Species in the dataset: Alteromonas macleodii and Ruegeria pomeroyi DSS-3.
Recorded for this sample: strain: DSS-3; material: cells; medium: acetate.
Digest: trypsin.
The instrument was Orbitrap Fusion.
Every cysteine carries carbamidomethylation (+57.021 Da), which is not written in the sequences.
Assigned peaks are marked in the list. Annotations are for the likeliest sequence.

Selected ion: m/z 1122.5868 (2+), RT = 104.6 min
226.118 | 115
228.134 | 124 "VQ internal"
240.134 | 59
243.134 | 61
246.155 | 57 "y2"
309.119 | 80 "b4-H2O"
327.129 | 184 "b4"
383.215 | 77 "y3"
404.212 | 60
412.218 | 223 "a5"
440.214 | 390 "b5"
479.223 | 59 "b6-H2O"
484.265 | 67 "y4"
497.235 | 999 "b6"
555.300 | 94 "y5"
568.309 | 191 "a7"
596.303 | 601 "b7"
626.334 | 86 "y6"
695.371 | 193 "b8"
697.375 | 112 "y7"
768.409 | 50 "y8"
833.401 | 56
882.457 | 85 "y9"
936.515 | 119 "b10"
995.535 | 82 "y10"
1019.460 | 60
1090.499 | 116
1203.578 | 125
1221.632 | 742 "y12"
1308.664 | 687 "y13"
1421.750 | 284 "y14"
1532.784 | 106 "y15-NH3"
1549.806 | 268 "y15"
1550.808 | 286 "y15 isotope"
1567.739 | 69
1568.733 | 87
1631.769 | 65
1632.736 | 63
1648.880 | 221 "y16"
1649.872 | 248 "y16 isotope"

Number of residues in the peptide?
Number of residues: 23.

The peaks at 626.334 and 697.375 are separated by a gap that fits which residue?
A difference of 71.041 is observed; it matches alanine (A), residue mass 71.037.

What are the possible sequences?
(-17.03)-QASGLGVVQLSPELNAAAATHAR
How sure: secure, 99%
Probable co-eluting peptide: EIINTSGLNVIAADNLSDGAEK, charge 2, m/z 1122.57; its peaks: 243.134: b2; 404.212: y4; 833.401: y8; 1019.460: y10; 1090.499: y11; 1203.578: y12